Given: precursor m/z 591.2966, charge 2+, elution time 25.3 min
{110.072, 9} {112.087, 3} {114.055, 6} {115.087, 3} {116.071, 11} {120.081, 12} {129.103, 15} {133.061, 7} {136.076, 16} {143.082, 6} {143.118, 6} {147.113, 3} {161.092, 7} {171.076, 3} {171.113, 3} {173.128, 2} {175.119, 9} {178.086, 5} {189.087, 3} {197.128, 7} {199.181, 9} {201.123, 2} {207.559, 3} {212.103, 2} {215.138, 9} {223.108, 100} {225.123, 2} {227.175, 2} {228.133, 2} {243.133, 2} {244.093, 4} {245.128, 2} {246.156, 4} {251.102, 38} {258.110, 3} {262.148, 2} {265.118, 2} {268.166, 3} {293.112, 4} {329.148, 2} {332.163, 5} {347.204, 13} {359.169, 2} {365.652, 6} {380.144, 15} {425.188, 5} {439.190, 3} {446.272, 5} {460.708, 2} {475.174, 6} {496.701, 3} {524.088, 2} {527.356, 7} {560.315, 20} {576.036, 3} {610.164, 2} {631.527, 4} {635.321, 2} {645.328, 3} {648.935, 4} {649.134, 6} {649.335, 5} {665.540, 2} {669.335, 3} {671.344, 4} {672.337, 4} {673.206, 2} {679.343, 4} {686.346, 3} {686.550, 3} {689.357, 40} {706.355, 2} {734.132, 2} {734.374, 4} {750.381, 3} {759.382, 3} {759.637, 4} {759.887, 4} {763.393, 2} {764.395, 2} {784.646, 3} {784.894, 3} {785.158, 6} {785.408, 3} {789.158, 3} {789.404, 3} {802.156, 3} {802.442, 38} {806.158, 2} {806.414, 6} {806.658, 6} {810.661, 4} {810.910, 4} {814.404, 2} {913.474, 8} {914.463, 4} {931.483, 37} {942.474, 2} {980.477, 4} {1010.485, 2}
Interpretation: SYEIENVTAR
Match confidence: high, 99%
Mods: none; Theoretical neutral mass: 1180.5724 Da; Explained intensity: 56%; Cleavages seen: 8 of 9; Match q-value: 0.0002
Fragment ions: 112.087: immonium R-NH3, 136.076: immonium Y, 173.128: int VT-CO, 175.119: y1, 201.123: int VT, 215.138: int EI-CO, 223.108: a2, 225.123: int EI-H2O, 243.133: int EI, 244.093: int EN, 246.156: y2, 251.102: b2, 265.118: int YE-CO, 293.112: int YE, 347.204: y3, 380.144: b3, 446.272: y4, 560.315: y5, 671.344: y6-H2O, 672.337: y6-NH3, 689.357: y6, 785.408: y7-NH3, 802.442: y7, 913.474: y8-H2O, 914.463: y8-NH3, 931.483: y8

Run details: Proteins were digested with trypsin. Fragmentation: HCD; instrument: Q Exactive.